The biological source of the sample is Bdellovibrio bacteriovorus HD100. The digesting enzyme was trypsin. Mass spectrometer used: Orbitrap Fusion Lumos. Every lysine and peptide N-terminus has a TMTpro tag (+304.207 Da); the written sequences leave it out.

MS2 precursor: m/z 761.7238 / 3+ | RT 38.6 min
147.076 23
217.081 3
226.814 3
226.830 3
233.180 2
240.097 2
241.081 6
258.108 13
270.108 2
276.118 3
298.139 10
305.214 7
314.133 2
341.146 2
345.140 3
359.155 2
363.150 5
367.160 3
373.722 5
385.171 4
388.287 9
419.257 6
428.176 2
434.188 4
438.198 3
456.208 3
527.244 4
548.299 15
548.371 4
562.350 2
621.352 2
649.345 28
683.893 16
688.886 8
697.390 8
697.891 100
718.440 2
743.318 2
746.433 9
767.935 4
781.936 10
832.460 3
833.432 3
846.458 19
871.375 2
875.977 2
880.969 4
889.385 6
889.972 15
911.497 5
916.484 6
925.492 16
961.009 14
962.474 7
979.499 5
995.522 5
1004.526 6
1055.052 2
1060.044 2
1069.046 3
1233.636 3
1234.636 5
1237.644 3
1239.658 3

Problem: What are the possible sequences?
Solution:
1. NETPSEKPAESAASEQ	0.99

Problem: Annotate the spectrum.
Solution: 697.891: b7^2; 649.345: b3; 147.076: y1; 846.458: b10^2; 925.492: b12^2; 889.972: b11^2; 548.299: b2; 961.009: b13^2; 258.108: y2-18; 298.139: int. PAE; 781.936: b9^2; 746.433: int. PSEK; 688.886: b7-18^2; 305.214: whole tag; 962.474: b6; 889.385: y9; 916.484: b12-18^2; 1004.526: b14^2; 419.257: b1; 363.150: y3; 995.522: b14-18^2; 527.244: int. PAESAA; 385.171: int. PAES; 434.188: y4; 880.969: b11-18^2; 276.118: y2; 456.208: int. PAESA; 217.081: int. SE; 1069.046: b15^2; 833.432: b5; 345.140: y3-18; 1060.044: b15-18^2; 621.352: a3; 871.375: y9-18; 359.155: int. AESA; 314.133: int. PSE; 562.350: int. EK

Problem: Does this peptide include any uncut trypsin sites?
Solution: Count: 0.